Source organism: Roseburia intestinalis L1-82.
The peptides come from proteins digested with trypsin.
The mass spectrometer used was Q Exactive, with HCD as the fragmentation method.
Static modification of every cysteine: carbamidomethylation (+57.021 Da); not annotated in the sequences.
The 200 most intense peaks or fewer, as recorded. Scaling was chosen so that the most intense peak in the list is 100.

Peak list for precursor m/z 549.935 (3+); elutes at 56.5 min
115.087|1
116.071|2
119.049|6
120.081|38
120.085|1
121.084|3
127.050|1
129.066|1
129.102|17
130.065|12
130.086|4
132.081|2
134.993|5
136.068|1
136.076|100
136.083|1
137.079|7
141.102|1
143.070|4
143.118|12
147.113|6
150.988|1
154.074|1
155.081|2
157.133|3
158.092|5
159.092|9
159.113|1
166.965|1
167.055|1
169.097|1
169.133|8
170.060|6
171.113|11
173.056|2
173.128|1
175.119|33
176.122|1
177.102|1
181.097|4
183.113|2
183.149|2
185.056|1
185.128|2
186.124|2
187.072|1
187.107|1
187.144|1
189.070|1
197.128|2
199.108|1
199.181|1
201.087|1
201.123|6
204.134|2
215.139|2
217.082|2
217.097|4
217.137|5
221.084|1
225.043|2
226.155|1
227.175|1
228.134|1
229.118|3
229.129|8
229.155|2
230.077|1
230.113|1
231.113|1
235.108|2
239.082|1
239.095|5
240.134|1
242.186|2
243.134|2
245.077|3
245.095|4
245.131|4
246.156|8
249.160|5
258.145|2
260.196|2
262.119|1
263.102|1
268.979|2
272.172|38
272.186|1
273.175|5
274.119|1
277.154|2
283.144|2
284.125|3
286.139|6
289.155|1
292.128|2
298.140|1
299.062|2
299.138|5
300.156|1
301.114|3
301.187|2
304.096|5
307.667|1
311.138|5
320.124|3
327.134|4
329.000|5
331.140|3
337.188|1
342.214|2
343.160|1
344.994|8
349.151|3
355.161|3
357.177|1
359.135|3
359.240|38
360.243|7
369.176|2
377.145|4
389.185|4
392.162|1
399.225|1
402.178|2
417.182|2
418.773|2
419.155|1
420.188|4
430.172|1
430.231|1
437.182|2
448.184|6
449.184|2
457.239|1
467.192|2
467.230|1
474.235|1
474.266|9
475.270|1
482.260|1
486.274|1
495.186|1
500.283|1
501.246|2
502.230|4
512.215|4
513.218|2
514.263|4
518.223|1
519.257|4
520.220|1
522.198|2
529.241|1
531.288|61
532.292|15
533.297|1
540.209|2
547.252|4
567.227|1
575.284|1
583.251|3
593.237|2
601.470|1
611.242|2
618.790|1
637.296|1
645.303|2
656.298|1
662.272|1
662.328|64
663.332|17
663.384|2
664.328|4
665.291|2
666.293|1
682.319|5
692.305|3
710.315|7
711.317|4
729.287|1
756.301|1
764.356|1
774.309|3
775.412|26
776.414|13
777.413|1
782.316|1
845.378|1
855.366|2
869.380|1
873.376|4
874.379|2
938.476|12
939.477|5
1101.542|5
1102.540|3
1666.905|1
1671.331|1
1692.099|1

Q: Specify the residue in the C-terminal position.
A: That is arginine (R).

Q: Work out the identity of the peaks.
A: imm Y 136.076 | y6 662.328 | y5 531.288 | y3 359.240 | imm F 120.081 | y1 175.119 | y7 775.412 | y6 M+1 663.332 | y5 M+1 532.292 | y7 M+1 776.414 | a2 143.118 | y8 938.476 | b2 171.113 | y4 474.266 | y2-17 229.129 | y2 246.156 | b7 710.315 | imm Y M+1 137.079 | y3 M+1 360.243 | GDI internal 286.139 | DI-28 internal 201.123 | FY internal 311.138 | y1-17 158.092 | y8 M+1 939.477 | MGD internal 304.096 | YL-28 internal 249.160 | a7 682.319 | LM-28 internal 217.137 | YY-28 internal 299.138 | y9 1101.542 | b6 547.252 | b7 M+1 711.317 | GN[+0.9840]GF internal 377.145 | b8 873.376 | a6 519.257 | y5-17 514.263 | LM internal 245.131 | YY internal 327.134 | AGN[+0.9840]G internal 301.114 | N[+0.9840]GF internal 320.124 | b7-18 692.305 | IA-28 internal 157.133 | DI internal 229.118 | imm F M+1 121.084 | y9 M+1 1102.540 | IA internal 185.128 | y6-17 645.303 | YL internal 277.154 | b8-18 855.366 | b8 M+1 874.379 | FY-28 internal 283.144 | GN[+0.9840] internal 173.056 | LMGD internal 417.182 | y3-17 342.214 | y4-17 457.239 | a8 845.378 | y4 M+1 475.270 | DIA internal 300.156 | MG internal 189.070 | y1 M+1 176.122 | AG internal 129.066 | y7 M+2 777.413 | b4 343.160 | b6-18 529.241 | GN[+0.9840]G internal 230.077 | GDIA internal 357.177 | y5 M+2 533.297 | b3 228.134

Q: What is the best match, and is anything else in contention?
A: VAGN[+0.9840]GFYYLMGDIAR
ID confidence: very likely

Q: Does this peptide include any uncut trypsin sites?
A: The peptide contains none.

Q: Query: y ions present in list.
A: y1, y2, y3, y4, y5, y6, y7, y8 and y9.